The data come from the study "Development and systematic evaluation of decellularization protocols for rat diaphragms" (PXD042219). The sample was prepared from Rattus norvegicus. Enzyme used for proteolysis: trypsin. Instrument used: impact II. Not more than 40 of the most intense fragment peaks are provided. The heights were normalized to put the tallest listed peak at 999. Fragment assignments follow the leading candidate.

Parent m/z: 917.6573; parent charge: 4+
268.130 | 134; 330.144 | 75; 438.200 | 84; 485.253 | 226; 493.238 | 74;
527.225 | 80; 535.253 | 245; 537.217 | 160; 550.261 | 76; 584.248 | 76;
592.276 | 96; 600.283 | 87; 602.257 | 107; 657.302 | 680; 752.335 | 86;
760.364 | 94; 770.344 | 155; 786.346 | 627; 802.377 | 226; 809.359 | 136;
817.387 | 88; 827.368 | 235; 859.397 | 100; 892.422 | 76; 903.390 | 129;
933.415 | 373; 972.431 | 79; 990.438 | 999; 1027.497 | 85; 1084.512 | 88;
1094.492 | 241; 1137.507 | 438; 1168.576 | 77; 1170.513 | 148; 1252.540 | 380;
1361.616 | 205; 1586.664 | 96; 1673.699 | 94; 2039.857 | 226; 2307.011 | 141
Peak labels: 485.253 y3 +FYR, 600.283 y4 +D, 657.302 y5 +G, 786.346 y6 +E, 933.415 y7 +F, 990.438 y8 +G, 1137.507 y9 +F, 1252.540 y10 +D, 1586.664 y14, 1673.699 y15 +S, 2307.011 y22, 330.144 b4, 602.257 b7 +SQG, 770.344 b9 +PA, 827.368 b10 +G, 1094.492 b13 +PP(+15.99)G, 1361.616 b16 +PP(+15.99)G, 972.431 y8-H2O, 527.225 b6-H2O, 584.248 b7-H2O, 752.335 b9-H2O, 809.359 b10-H2O, 268.130 int(GPP(+15.99)), 438.200 int(P(+15.99)GPP(+15.99)G), 535.253 int(PP(+15.99)GPP(+15.99)G)
Likeliest peptide: GSQGSQGPAGPP(+15.99)GPP(+15.99)GPP(+15.99)GPP(+15.99)GVSGGGYDFGFEGDFYR, probability 0.25
Observed mass: 3666.600 Da